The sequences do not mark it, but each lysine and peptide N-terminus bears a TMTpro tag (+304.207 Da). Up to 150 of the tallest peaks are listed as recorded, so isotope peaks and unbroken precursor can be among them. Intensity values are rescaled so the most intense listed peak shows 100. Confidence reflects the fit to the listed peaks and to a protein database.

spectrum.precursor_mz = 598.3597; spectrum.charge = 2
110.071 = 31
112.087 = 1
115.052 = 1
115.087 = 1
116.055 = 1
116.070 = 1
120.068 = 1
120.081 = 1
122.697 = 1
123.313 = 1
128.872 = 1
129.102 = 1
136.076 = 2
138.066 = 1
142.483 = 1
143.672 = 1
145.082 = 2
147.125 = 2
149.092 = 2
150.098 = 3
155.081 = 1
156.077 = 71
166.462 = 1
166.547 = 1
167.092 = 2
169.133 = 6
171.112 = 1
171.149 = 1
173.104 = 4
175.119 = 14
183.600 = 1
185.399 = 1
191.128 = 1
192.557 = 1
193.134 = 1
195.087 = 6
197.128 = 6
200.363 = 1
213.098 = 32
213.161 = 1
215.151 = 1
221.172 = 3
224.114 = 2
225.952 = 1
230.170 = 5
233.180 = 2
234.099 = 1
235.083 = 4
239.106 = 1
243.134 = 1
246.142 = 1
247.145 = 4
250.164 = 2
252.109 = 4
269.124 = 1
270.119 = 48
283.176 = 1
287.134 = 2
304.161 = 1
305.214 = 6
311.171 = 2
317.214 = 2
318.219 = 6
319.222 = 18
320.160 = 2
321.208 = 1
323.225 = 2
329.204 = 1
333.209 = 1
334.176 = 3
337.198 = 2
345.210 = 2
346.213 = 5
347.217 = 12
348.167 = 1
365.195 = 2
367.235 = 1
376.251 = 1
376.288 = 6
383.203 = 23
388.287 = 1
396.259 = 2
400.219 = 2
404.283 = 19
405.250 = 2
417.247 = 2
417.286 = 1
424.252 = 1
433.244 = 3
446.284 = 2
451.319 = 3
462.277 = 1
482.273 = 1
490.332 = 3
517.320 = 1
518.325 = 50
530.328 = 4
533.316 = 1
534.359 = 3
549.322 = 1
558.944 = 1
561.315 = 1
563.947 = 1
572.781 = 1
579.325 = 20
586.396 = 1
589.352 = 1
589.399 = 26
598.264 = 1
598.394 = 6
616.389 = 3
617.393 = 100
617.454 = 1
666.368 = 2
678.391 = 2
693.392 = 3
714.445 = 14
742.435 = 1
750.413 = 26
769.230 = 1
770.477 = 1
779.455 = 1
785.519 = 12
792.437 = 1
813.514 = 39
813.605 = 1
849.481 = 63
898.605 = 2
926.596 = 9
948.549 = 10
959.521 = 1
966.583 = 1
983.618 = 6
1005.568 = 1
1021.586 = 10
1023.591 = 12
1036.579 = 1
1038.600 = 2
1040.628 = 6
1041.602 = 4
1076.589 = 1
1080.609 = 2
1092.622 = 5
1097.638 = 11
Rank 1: VNVAGIYR 70%
Observed mass: 1194.705 Da
Identified fragments: y1 175.119; y5 579.325; y6 678.391; y7 792.437; b1 404.283; b2 518.325; b3 617.393; a1 376.288; a2 490.332; a3 589.399; precursor-H2O++ 589.352; internal GIY 334.176; immonium R-NH3 112.087; immonium Y 136.076; tag ion 305.214

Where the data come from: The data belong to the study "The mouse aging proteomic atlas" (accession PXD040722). The analysed material came from Mus musculus. Experimental condition: strain: C57BL/6J; genotype: wild type; mixed in run: ages 6, 15, 24 and 30 months. Cleavage enzyme: trypsin. The mass spectrometer was Orbitrap Fusion Lumos.